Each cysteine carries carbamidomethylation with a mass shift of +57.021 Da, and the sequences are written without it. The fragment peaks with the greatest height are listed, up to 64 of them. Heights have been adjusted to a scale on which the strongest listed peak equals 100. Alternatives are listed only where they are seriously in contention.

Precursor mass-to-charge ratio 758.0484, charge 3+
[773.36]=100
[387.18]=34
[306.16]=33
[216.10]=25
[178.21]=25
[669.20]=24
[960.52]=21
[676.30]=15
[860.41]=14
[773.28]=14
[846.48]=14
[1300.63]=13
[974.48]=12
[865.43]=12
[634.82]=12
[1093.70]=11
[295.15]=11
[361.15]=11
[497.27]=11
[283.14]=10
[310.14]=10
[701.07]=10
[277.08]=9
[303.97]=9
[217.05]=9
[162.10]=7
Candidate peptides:
* SQYPDAVVLPGATSLPPASDMR - 60%
* anything else - 40%
Observed mass: 2271.123 Da
Explained peaks:
y7: 773.36
y7^2: 387.18
y2: 306.16
b2: 216.10
b8: 860.41
b3-H2O: 361.15

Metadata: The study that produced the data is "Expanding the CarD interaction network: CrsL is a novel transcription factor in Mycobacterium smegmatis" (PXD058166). The sample analysed here came from Mycolicibacterium smegmatis. Sample details: material: cells; genotype: wild type (untagged); time: stationary phase (24 h); medium: Middlebrook 7H9 with 0.2% glycerol and 0.05% Tween 80; extract: anti-FLAG immunoprecipitation eluate. Digestion: trypsin. The peptide ions were fragmented by HCD; the mass spectrometer was Orbitrap Fusion Lumos.